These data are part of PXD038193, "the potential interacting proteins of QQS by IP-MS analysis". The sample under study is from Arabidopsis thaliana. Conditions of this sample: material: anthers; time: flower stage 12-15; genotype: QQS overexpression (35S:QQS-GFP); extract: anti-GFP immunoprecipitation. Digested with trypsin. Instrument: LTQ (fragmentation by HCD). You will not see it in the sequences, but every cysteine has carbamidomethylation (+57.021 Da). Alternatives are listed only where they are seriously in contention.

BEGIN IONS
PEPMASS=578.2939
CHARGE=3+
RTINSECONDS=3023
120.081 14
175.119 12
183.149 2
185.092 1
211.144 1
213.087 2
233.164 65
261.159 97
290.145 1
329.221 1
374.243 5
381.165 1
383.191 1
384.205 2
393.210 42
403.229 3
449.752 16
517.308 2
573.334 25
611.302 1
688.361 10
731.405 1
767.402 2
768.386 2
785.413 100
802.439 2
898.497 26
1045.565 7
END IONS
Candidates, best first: {"QCSSGLQAVADVAASIR": "fairly high, 90%"}
Modified residues: only the fixed ones; Formula: C70H121N23O26S; Error: +1.4 ppm; Explained intensity: 36%; Precursor neutral mass: 1731.860 Da; Order taken from the database: Q1-V9, D11-V12, A13-I16
Peak identities: y1 (175.119); y5 (517.308); y7 (731.405); y8 (802.439); y8-NH3 (785.413); y8-NH3 2+ (393.210)